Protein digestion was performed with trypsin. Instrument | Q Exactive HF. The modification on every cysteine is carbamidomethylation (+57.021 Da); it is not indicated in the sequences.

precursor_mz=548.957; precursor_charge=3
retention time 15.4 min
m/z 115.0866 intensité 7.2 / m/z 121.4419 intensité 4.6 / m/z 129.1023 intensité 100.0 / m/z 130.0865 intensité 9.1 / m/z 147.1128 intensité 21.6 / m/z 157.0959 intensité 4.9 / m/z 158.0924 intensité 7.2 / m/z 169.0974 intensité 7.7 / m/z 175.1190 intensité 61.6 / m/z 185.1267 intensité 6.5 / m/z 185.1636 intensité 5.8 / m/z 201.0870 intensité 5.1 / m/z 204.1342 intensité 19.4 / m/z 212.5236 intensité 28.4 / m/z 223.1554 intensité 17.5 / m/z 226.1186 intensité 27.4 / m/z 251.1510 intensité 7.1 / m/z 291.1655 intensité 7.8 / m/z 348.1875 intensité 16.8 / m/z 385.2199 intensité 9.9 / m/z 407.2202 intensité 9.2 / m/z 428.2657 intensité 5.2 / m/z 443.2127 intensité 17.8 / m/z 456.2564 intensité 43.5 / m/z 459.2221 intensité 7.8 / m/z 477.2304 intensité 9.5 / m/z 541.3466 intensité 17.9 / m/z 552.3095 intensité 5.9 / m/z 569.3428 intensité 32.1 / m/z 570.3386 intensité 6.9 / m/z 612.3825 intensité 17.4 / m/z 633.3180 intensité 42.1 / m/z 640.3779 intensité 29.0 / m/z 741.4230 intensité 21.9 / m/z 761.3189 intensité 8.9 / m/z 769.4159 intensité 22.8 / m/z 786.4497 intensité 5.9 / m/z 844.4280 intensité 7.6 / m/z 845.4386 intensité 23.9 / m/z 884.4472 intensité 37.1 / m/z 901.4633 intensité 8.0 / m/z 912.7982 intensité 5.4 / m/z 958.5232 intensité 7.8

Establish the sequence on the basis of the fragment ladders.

The precursor is at m/z 548.957, its charge is 3+, and its neutral mass is 1643.849 Da.

y-ion series, C-terminus onward, starting at 19.018 (water plus a proton):
y1 147.1128: +128.0950 = K
y2 204.1342: +57.0214 = G
y3 291.1655: +87.0313 = S
y4 348.1875: +57.0220 = G
y5 477.2304: +129.0429 = E
y? 633.3180: +156.0876 = tentatively R, or G + V, order unknown
Taking the last y ion from MH+ leaves 1011.54 = an open gap

For the b series, read from the N-terminus and start from a proton (1.007):
b? 385.2199: +384.2126 = an open gap
b? 456.2564: +71.0365 = A
b? 569.3428: +113.0864 = L/I
b? 640.3779: +71.0351 = A
b? 769.4159: +129.0380 = E
b? 884.4472: +115.0313 = D

From b 884.4472, y 633.3180 and the neutral mass: 128.10 = K

Combined: <384.2126>ALAEDK<156.0876>EGSGK. These steps give only the mass of each gap. L = Leu or Ile.

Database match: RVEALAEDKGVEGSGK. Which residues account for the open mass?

- RVE: calculated 384.212, observed 384.2126
- GV: calculated 156.090, observed 156.0876
Peptide mass: 1643.848 Da (calculated).

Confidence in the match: very strong, 99%
Fragment matches:
129.1023,y1-H2O
130.0865,y1-NH3
147.1128,y1
157.0959,internal-GV
185.1267,internal-AL
201.0870,internal-EA
204.1342,y2
291.1655,y3
348.1875,y4
385.2199,b3
456.2564,b4
459.2221,y5-H2O
477.2304,y5
541.3466,a5
552.3095,b5-NH3
569.3428,b5
612.3825,a6
633.3180,y7
640.3779,b6
741.4230,a7
769.4159,b7
884.4472,b8